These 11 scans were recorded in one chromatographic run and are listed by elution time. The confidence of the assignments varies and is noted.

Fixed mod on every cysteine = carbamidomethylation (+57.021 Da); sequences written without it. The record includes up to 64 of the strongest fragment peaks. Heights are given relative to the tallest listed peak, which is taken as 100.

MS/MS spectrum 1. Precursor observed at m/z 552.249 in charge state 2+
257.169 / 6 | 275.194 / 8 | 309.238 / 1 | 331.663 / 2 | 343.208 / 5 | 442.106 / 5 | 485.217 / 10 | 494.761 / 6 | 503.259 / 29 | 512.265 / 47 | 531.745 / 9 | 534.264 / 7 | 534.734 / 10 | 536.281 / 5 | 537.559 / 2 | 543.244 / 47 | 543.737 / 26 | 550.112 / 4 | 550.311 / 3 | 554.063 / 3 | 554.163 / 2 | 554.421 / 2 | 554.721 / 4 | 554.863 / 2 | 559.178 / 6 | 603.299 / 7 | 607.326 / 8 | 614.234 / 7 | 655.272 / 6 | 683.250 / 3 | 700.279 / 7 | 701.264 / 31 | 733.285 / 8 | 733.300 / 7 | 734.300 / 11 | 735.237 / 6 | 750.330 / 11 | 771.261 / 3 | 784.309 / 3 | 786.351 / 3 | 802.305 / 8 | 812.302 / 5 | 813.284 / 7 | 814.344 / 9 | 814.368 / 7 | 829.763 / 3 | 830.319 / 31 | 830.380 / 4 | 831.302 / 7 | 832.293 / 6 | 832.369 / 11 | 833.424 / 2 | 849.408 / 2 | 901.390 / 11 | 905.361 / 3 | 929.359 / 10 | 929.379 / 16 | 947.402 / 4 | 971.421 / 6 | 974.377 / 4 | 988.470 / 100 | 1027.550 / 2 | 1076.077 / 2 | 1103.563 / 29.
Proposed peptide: DRVY[+79.9663]SEVR
Estimated confidence: firm
Also possible: -
Calculated mass: 1102.4808 Da
Bond coverage: 7 of 7
Peak assignments:
- 733.285: y5
- 832.369: y6
- 988.470: y7
- 614.234: b4
- 701.264: b5
- 830.319: b6
- 929.379: b7
- 814.344: y6-18
- 971.421: y7-17
- 683.250: b5-18
- 812.302: b6-18
- 813.284: b6-17
- 343.208: a3
- 901.390: a7
- 503.259: precursor-98^2+
- 543.244: precursor-18^2+
- 543.737: precursor-17^2+
- 559.178: int(VY[+79.9663]SE)

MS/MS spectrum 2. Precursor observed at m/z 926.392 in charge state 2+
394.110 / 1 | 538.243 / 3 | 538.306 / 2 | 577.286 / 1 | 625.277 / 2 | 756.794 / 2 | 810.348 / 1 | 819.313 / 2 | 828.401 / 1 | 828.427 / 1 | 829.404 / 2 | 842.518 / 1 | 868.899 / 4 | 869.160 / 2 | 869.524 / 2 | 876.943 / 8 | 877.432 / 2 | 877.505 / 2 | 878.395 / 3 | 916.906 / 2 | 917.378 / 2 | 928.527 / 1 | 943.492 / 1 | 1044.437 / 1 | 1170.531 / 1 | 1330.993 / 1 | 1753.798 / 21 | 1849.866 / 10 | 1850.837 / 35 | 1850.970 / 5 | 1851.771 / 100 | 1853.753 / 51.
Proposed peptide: S[+79.9663]SARLSQSSQDSS[+79.9663]PVR
Estimated confidence: speculative
Also possible: SS[+79.9663]ARLSQSSQDSS[+79.9663]PVR (speculative); SSARLS[+79.9663]QSSQDSS[+79.9663]PVR (speculative)
Localization is not certain.
Peak assignments (first sequence):
- 538.243: y4
- 625.277: y5
- 810.348: b7
- 917.378: precursor-18^2+
- 1851.771: precursor

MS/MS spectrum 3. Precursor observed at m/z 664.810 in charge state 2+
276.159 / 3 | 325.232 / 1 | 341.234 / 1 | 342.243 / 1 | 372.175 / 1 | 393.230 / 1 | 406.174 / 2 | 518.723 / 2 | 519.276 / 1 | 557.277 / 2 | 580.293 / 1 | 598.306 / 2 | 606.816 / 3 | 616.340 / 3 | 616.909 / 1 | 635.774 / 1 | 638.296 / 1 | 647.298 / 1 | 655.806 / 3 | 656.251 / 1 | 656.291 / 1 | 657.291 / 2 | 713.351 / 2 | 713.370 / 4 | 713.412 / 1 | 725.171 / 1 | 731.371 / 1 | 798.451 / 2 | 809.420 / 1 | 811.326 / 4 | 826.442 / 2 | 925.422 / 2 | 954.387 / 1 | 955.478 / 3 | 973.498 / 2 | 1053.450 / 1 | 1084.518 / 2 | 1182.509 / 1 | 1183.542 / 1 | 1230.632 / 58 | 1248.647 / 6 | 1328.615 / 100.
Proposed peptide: RLAS[+79.9663]TSDIEEK
Estimated confidence: tentative
Also possible: RLASTS[+79.9663]DIEEK (speculative); RLAST[+79.9663]SDIEEK (speculative)
Localization is not certain.
Peak assignments (first sequence):
- 276.159: y2
- 341.234: b3
- 811.326: b7
- 406.174: b7^2+
- 1053.450: b9
- 1182.509: b10
- 713.351: b7-98
- 826.442: b8-98
- 955.478: b9-98
- 518.723: b9-17^2+
- 1084.518: b10-98
- 655.806: precursor-18^2+
- 656.291: precursor-17^2+
- 1328.615: precursor

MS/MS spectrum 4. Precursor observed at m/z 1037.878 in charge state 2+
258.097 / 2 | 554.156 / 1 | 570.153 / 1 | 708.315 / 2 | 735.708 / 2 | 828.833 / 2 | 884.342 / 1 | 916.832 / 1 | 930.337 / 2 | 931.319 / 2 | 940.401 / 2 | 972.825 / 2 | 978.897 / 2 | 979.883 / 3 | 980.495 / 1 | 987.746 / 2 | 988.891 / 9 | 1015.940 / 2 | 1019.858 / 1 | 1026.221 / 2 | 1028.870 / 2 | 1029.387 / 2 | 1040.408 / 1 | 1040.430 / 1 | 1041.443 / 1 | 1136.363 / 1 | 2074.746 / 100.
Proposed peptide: KS[+79.9663]PSSDS[+79.9663]WTCADTSTER
Estimated confidence: speculative
Also possible: KS[+79.9663]PSS[+79.9663]DSWTCADTSTER (speculative); KS[+79.9663]PS[+79.9663]SDSWTCADTSTER (speculative)
Localization is not certain.
Peak assignments (first sequence):
- 708.315: y6
- 1040.430: y9
- 1136.363: b9
- 988.891: precursor-98^2+
- 1028.870: precursor-18^2+
- 2074.746: precursor

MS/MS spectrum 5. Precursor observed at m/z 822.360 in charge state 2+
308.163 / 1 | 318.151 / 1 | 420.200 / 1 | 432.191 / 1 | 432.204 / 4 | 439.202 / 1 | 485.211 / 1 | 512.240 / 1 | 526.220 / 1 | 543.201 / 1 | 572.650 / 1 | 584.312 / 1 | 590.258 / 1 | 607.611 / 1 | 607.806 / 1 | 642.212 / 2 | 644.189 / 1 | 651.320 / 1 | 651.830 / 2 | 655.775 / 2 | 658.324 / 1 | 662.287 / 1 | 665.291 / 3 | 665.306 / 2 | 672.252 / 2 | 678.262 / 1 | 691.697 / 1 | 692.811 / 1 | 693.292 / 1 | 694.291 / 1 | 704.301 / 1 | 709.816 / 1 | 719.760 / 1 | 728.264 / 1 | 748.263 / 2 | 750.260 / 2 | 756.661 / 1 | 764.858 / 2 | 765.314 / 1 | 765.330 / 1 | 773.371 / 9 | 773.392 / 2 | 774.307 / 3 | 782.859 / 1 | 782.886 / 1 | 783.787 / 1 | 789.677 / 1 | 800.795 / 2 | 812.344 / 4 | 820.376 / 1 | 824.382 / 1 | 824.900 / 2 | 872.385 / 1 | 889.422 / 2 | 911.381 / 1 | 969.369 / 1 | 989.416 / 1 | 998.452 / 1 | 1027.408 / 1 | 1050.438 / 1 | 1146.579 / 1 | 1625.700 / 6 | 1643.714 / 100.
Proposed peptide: KDSSGS[+79.9663]ISEQLPCR
Estimated confidence: speculative
Also possible: KDSS[+79.9663]GSISEQLPCR (speculative); KDS[+79.9663]SGSISEQLPCR (speculative)
Localization is not certain.
Peak assignments (first sequence):
- 432.204: y3
- 889.422: y7
- 642.212: b6
- 872.385: y7-17
- 773.371: precursor-98^2+
- 1643.714: precursor

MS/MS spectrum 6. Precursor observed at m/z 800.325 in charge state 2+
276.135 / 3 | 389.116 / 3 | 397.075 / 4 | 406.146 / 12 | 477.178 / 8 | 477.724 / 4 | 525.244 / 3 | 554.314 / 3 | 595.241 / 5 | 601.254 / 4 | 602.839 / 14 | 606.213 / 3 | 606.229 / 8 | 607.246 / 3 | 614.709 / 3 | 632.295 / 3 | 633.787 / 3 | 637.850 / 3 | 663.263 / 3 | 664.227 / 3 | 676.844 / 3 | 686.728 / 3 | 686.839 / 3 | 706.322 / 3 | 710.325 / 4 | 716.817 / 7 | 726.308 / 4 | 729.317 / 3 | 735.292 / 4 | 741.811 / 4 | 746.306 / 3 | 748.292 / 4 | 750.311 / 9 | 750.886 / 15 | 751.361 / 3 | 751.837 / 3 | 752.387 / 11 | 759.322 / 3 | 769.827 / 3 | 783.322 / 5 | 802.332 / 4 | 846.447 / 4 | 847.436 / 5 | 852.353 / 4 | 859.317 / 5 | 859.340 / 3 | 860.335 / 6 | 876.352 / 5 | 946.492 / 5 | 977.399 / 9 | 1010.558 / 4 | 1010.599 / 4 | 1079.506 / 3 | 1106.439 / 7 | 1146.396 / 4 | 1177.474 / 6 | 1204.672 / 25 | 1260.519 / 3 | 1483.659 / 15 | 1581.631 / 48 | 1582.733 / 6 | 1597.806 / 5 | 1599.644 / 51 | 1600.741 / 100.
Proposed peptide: QFM[+15.9949]AETQFTS[+79.9663]GEK
Estimated confidence: fair
Also possible: QFM[+15.9949]AETQFT[+79.9663]SGEK (speculative)
Localization is not certain.
Peak assignments (first sequence):
- 748.292: y6
- 876.352: y7
- 977.399: y8
- 1106.439: y9
- 1177.474: y10
- 276.135: b2
- 852.353: b7
- 859.317: y7-17
- 1079.506: y10-98
- 1260.519: y11-64
- 406.146: b3-17
- 477.178: b4-17
- 606.229: b5-17
- 1599.644: precursor

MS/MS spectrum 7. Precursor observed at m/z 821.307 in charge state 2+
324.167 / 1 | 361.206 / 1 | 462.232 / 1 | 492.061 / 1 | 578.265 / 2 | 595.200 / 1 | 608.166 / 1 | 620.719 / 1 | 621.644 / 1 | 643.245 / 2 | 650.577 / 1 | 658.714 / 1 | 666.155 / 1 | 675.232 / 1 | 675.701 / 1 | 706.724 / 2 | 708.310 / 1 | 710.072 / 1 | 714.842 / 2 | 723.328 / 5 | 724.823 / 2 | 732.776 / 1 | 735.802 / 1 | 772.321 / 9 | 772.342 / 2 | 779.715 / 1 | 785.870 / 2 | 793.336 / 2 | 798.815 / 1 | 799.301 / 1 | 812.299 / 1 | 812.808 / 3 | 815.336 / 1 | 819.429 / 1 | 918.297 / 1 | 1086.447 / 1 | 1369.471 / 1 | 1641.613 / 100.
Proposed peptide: KGSS[+79.9663]T[+79.9663]DISEDWEK
Estimated confidence: tentative
Also possible: KGS[+79.9663]S[+79.9663]TDISEDWEK (speculative); KGS[+79.9663]ST[+79.9663]DISEDWEK (speculative)
Localization is not certain.
Peak assignments (first sequence):
- 462.232: y3
- 793.336: y6
- 1369.471: y10
- 918.297: b8-18
- 675.232: b11-17^2+
- 772.321: precursor-98^2+
- 812.299: precursor-18^2+
- 812.808: precursor-17^2+
- 1641.613: precursor

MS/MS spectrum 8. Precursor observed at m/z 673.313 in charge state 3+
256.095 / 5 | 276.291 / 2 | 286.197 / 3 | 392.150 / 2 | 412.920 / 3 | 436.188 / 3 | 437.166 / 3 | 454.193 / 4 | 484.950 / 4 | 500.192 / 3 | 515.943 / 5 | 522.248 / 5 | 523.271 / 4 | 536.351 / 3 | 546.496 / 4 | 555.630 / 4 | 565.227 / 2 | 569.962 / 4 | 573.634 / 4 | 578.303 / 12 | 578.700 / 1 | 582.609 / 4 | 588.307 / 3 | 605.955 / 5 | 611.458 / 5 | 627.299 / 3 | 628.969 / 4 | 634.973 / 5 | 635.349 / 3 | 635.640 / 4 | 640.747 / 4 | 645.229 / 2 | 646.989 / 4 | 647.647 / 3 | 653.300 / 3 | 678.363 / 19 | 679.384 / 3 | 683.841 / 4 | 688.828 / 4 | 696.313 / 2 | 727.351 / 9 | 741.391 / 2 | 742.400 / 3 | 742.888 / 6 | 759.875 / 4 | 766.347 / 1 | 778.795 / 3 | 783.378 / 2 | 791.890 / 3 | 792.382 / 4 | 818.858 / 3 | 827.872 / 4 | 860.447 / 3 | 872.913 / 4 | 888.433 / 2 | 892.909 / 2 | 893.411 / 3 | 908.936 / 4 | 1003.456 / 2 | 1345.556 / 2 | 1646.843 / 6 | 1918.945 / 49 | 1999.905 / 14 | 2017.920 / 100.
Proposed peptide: DSAYQSITHYRPVSAS[+79.9663]R
Estimated confidence: tentative
Also possible: DSAYQSITHYRPVS[+79.9663]ASR (tentative)
Localization is not certain.
Peak assignments (first sequence):
- 500.192: y4
- 696.313: y6
- 627.299: y10^2+
- 683.841: y11^2+
- 727.351: y12^2+
- 872.913: y14^2+
- 634.973: y16^3+
- 437.166: b4
- 565.227: b5
- 1003.456: b9
- 759.875: b13^2+
- 578.303: y10-98^2+
- 678.363: y12-98^2+
- 742.400: y13-98^2+
- 1646.843: y14-98
- 256.095: b3-18
- 653.300: b11-17^2+
- 2017.920: precursor

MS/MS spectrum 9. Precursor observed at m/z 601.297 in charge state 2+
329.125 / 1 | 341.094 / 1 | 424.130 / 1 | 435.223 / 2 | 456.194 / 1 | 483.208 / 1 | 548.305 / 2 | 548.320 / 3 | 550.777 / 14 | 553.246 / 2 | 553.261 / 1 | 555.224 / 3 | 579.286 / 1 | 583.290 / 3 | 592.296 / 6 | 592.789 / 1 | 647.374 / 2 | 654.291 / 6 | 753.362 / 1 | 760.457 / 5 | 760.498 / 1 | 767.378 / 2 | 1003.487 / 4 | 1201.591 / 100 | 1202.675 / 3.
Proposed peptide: TPY[+79.9663]IVLSGSGK
Estimated confidence: firm
Also possible: -
Calculated mass: 1200.5792 Da
Bond coverage: 6 of 10
Peak assignments:
- 435.223: y5
- 548.305: y6
- 647.374: y7
- 760.457: y8
- 1003.487: y9
- 550.777: y10^2+
- 555.224: b4
- 654.291: b5
- 767.378: b6
- 424.130: b3-18
- 592.296: precursor-18^2+
- 592.789: precursor-17^2+
- 1201.591: precursor
- 456.194: int(Y[+79.9663]IV)
- 553.246: int(PY[+79.9663]IV)
- 753.362: int(PY[+79.9663]IVLS)

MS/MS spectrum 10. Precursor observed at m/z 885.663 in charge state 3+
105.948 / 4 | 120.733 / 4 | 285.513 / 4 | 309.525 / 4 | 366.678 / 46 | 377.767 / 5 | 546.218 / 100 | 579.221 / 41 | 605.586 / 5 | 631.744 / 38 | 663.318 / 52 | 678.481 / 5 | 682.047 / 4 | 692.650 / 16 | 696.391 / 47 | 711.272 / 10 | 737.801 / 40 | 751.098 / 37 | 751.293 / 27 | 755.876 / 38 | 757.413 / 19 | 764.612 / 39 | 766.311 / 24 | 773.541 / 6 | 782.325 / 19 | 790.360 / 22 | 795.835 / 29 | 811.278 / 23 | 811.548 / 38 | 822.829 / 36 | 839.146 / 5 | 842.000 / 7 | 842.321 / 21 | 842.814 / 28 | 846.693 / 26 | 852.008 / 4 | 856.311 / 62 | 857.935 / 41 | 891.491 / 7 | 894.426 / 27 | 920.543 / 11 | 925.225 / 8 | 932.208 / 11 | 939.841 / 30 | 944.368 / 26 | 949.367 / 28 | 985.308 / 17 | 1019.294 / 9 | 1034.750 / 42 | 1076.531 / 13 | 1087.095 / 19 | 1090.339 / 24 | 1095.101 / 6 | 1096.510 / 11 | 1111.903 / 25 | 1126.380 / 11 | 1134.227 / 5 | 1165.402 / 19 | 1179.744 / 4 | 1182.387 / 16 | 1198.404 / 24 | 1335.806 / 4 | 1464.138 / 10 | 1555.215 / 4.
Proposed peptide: GFGDGYNGY[+79.9663]GGGPGGGNFGGS[+79.9663]PGYGGGR
Estimated confidence: fair
Also possible: -
Peak assignments:
- 663.318: y7
- 944.368: y10
- 546.218: y11^2+
- 631.744: y13^2+
- 822.829: y19^2+
- 711.272: b7
- 1182.387: b12
- 366.678: y8-98^2+
- 579.221: b6-18

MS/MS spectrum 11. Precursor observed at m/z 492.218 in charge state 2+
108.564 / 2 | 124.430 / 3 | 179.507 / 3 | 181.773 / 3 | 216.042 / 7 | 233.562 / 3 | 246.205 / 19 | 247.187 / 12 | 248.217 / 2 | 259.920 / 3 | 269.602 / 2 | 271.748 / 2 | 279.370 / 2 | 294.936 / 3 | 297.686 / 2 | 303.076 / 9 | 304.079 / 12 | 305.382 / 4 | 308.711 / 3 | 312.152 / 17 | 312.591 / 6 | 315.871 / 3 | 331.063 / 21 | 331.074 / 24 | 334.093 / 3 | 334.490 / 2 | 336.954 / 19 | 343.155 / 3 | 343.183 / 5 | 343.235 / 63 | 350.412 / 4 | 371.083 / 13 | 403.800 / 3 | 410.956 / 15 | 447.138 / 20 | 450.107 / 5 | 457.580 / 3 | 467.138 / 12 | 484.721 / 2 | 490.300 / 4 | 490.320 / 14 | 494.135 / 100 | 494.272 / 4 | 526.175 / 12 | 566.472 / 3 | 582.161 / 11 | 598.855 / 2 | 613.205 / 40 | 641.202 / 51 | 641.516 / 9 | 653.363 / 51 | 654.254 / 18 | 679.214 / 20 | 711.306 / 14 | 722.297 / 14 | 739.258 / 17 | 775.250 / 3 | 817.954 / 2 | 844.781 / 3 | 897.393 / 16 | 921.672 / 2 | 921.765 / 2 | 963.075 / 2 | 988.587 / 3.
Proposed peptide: SY[+79.9663]YFPVK
Estimated confidence: tentative
Also possible: -
Peak assignments:
- 343.235: y3
- 490.300: y4
- 653.363: y5
- 331.074: b2
- 494.135: b3
- 641.202: b4
- 303.076: a2
- 613.205: a4
- 216.042: imm(Y(ph))

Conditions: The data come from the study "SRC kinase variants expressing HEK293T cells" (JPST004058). Sample source (organism): Homo sapiens. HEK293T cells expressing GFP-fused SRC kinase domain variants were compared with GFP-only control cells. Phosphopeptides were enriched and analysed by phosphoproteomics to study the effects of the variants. The sample: strain: HEK293T; material: cell lysate; extract: TiO2 phosphopeptide enrichment. The protease here was trypsin.